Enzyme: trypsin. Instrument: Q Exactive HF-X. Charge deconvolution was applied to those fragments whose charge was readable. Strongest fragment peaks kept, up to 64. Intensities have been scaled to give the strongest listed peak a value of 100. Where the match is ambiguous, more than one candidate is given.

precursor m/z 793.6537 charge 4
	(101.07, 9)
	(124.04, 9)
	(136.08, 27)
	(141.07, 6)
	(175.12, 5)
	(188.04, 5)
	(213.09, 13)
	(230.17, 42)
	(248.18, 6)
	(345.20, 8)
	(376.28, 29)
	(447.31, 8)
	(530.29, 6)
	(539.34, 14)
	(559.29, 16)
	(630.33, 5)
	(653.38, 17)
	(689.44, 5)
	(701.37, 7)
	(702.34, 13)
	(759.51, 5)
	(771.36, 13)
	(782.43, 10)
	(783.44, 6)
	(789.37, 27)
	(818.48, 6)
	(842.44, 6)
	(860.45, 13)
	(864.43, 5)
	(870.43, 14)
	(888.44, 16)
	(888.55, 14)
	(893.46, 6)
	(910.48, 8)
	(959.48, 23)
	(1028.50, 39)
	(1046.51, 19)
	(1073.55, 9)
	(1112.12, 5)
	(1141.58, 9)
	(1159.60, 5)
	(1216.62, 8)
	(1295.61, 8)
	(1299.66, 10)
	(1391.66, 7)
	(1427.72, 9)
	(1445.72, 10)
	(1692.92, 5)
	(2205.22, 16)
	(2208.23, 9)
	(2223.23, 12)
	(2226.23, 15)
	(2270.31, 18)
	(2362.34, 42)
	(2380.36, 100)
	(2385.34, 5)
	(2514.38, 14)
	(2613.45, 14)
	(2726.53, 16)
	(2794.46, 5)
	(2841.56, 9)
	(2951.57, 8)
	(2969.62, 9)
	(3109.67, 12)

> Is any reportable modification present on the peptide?
Yes, record a TMT 6/10/11-plex tag on the N-terminus and a TMT 6/10/11-plex tag on K25.

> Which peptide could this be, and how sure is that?
1) (+229.16)-YHGDSVASLGTQPDLGSALYQENYK(+229.16) (0.99)

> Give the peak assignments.
101.07	Q immonium
136.08	Y immonium
230.17	cleaved tag
376.28	y1
530.29	b2
539.34	y2
653.38	y3
701.37	y10^2+
702.34	b4
771.36	b5-18
782.43	y4
789.37	b5
860.45	a6
870.43	b6-18
888.44	b6
893.46	y5-17
910.48	y5
959.48	b7
1028.50	b8-18
1046.51	b8
1073.55	y6
1141.58	b9-18
1159.60	b9
1216.62	b10
1299.66	b11-18
1427.72	b12-18
1445.72	b12

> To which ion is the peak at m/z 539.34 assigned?
The ion y2 accounts for m/z 539.34: the last 2 residues (YK), charge 1+.

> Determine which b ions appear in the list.
b2, b4, b5, b6, b7, b8, b9, b10 and b12.

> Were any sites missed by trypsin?
None were missed.

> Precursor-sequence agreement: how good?
By calculation the m/z is 793.6554, which means an error of -2.2 ppm.